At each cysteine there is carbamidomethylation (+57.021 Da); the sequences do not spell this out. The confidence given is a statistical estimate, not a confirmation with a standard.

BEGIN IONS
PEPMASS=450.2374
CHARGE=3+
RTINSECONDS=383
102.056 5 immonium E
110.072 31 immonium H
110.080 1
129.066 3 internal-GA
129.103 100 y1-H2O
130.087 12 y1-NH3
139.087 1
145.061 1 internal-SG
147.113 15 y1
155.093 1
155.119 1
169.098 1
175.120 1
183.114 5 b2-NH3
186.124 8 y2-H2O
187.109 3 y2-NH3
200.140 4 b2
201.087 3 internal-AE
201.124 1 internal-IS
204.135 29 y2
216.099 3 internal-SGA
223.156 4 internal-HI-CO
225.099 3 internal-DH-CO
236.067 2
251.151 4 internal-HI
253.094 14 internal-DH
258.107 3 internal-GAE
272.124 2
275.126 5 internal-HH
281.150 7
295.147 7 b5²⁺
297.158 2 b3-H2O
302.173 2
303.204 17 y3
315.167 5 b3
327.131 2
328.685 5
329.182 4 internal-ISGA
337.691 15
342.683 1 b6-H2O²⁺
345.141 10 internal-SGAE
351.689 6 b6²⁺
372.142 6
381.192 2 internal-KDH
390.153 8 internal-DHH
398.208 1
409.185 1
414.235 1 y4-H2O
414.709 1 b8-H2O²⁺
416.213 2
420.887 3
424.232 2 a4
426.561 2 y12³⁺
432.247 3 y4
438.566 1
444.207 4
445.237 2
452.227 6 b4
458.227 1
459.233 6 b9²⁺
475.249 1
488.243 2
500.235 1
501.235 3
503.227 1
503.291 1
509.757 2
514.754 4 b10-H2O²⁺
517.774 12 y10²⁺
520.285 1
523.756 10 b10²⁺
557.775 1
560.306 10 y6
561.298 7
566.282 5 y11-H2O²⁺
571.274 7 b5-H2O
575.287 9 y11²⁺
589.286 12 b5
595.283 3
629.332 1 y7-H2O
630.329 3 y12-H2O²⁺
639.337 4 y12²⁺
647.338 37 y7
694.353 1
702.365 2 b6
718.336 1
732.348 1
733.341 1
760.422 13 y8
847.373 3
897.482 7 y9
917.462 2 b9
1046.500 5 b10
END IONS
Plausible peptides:
* AKDHHISGAEVGK [99%]
Mods: none
Chemical formula: C57H93N19O19
Calculated monoisotopic mass: 1347.6895 Da
Explained intensity: 84%
Bonds covered: 11 of 12
Order taken from the database: G8-A9

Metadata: The sample is from Homo sapiens. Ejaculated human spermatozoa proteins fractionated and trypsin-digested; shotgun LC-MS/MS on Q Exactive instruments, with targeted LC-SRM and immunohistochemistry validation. Conditions of this sample: material: ejaculated spermatozoa. The peptides result from digestion with trypsin. Tandem mass spectra were obtained by HCD.